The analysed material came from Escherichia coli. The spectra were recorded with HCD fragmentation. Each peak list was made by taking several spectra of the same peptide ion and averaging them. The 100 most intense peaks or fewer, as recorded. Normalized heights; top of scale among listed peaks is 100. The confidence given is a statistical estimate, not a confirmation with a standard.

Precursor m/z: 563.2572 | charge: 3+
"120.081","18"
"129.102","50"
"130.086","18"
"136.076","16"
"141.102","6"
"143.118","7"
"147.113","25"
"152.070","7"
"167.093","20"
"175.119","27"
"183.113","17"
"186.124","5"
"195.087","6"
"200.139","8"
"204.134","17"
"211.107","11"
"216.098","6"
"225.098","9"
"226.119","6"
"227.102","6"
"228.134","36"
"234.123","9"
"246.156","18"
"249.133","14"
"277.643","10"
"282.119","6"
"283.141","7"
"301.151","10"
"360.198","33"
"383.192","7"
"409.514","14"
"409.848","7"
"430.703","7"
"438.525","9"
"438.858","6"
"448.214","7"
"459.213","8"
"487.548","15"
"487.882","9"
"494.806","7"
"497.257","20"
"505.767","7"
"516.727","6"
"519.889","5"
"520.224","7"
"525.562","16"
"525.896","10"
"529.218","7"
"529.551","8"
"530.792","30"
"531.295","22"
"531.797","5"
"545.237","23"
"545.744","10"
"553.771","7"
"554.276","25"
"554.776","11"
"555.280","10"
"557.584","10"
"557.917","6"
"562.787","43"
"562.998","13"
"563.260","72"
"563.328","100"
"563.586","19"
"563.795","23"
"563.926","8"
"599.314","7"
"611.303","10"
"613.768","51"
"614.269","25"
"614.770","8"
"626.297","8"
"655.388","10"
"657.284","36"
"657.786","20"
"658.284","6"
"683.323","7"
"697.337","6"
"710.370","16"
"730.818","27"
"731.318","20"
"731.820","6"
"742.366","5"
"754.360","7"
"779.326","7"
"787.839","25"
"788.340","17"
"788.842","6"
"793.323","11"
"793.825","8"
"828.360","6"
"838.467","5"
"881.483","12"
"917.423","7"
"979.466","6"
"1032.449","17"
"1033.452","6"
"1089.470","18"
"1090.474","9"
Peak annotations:
175.119 y1 +R
360.198 y3 +GQ
554.276 y4 +H(+57.02)
277.643 y4++
683.323 y5 +E
754.360 y6 +A
917.423 y7 +Y
459.213 y7++
1032.449 y8 +D
516.727 y8++
1089.470 y9 +G
545.237 y9++
613.768 y10++ +H
657.284 y11++ +S
438.525 y11+++
730.818 y12++ +F
487.548 y12+++
787.839 y13++ +N
525.562 y13+++
228.134 b2 +LN
779.326 y13-NH3++
211.107 b2-NH3
200.139 a2
557.584 prec-NH3+++
563.260 prec+++
167.093 HG-CO internal
195.087 HG internal
225.098 SH internal
282.119 SHG internal
120.081 imm. F
136.076 imm. Y
438.858 y11+++ isotope
487.882 y12+++ isotope
525.896 y13+++ isotope
545.744 y9++ isotope
555.280 y4 isotope
557.917 prec-NH3+++ isotope
563.586 prec+++ isotope
563.926 prec+++ 2nd isotope
614.269 y10++ isotope
614.770 y10++ 2nd isotope
657.786 y11++ isotope
658.284 y11++ 2nd isotope
731.318 y12++ isotope
731.820 y12++ 2nd isotope
788.340 y13++ isotope
788.842 y13++ 2nd isotope
1033.452 y8 isotope
1090.474 y9 isotope
Candidate sequences:
#1 LNFSHGDYAEH(+57.02)GQR (confidence 0.70)
#2 LNFSHGDYAE(+57.02)HGQR (confidence 0.15)
#3 LNFSHGD(+57.02)YAEHGQR (confidence 0.10)
Organism: Escherichia coli